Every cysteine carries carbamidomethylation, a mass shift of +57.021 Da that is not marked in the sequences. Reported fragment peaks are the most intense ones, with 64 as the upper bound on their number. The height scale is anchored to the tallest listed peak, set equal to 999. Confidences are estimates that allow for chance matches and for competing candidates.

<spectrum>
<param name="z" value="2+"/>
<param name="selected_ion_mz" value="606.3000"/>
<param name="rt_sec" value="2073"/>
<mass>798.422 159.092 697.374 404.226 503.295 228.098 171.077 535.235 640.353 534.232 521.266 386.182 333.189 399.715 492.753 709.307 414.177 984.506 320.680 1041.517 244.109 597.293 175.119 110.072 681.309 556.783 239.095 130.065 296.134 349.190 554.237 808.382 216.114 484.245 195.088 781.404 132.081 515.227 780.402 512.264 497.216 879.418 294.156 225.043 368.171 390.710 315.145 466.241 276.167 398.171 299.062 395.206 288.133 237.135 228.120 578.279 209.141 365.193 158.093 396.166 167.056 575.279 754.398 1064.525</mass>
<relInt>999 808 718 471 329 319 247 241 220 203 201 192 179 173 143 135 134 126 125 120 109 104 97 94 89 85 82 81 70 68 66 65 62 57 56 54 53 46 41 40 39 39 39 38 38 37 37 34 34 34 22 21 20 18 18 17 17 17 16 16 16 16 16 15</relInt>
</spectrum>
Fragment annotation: H immonium at 110.072, y1-17 at 158.093, W immonium at 159.092, b2 at 171.077, y1 at 175.119, internal GH at 195.088, internal HV-28 at 209.141, internal GW-28 at 216.114, b3 at 228.098, internal HV at 237.135, internal GW at 244.109, y2 at 276.167, internal WT at 288.133, internal GHV at 294.156, internal TGH at 296.134, internal AGW at 315.145, y6^2 at 320.680, y3 at 333.189, y7^2 at 349.190, internal GHVA at 365.193, a4 at 386.182, y8-18^2 at 390.710, internal TGHV at 395.206, b4-18 at 396.166, y8^2 at 399.715, y4 at 404.226, b4 at 414.177, y9-17^2 at 484.245, y9^2 at 492.753, b5-18 at 497.216, y5 at 503.295, y10-18^2 at 512.264, b5 at 515.227, y10^2 at 521.266, b6-18 at 554.237, y11^2 at 556.783, prec-18^2 at 597.293, y6 at 640.353, a7 at 681.309, y7 at 697.374, b7 at 709.307, y8-17 at 781.404, y8 at 798.422, b8 at 808.382, b9 at 879.418, y9 at 984.506, y10 at 1041.517
What it could be:
1) (ac)-GAGWTGHVAGTR - near certain
Share of listed intensity explained: 88%
Bond coverage: 11 of 11
Protein: Nicotinate-nucleotide pyrophosphorylase [carboxylating] (QPRT, Q15274)
Protein's organism: Homo sapiens
Observed mass: 1210.585 Da
Order not fixed by the main ion series: none

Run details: Sample from Homo sapiens. For digestion, trypsin was used. Spectra were acquired by HCD fragmentation.